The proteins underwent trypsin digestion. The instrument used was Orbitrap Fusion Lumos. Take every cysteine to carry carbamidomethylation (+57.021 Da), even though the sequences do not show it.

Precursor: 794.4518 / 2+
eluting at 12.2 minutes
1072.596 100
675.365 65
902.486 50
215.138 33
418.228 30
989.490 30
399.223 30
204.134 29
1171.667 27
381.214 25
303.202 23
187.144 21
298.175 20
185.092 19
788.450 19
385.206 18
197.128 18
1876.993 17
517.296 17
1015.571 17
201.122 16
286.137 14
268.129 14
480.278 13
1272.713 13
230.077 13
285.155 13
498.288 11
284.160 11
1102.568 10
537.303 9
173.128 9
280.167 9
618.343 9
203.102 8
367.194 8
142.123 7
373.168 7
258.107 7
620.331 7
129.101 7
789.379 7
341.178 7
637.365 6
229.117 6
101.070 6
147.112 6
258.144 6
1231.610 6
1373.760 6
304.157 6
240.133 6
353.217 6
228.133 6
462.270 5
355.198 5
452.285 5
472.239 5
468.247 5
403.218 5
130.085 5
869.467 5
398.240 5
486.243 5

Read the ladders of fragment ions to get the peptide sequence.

The precursor sits at m/z 794.4518 with charge 2+, so the neutral mass is 1586.889 Da.

We read the y series from the C-terminus, starting from water plus a proton (19.018):
y1 147.112: +128.094 = K
y2 204.134: +57.022 = G
y3 303.202: +99.068 = V
y4 418.228: +115.026 = D
y5 517.296: +99.068 = V
y6 618.343: +101.047 = T
y7 675.365: +57.022 = G
y8 788.450: +113.085 = L/I
y9 902.486: +114.036 = N
y10 1015.571: +113.085 = L/I
y11 1072.596: +57.025 = G
y12 1171.667: +99.071 = V
y13 1272.713: +101.046 = T
y14 1373.760: +101.047 = T
From the final y ion to the whole peptide (MH+): 214.14 = a gap, perhaps L/I + T

Putting the steps together: {214.14}TTVGLNLGTVDVGK. This is not a full sequence. Read L as L or I.

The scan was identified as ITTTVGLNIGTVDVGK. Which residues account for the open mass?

- IT: calculated 214.132, observed 214.14
Peptide mass: 1586.888 Da (calculated).

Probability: 99%
Peaks accounted for: 147.112 [y1], 204.134 [y2], 303.202 [y3], 418.228 [y4], 517.296 [y5], 618.343 [y6], 675.365 [y7], 788.450 [y8], 902.486 [y9], 1015.571 [y10], 1072.596 [y11], 1171.667 [y12], 1272.713 [y13], 1373.760 [y14], 215.138 [b2], 129.101 [y1-H2O], 130.085 [y1-NH3], 197.128 [b2-H2O], 298.175 [b3-H2O], 399.223 [b4-H2O], 498.288 [b5-H2O], 187.144 [a2], 173.128 [int. TV-CO], 185.092 [int. TT-H2O], 201.122 [int. TV], 203.102 [int. TT], 228.133 [int. LN], 240.133 [int. TVG-H2O], 258.144 [int. TVG], 285.155 [int. GLN], 373.168 [int. GTVD], 398.240 [int. GLNI], 403.218 [int. TTTV]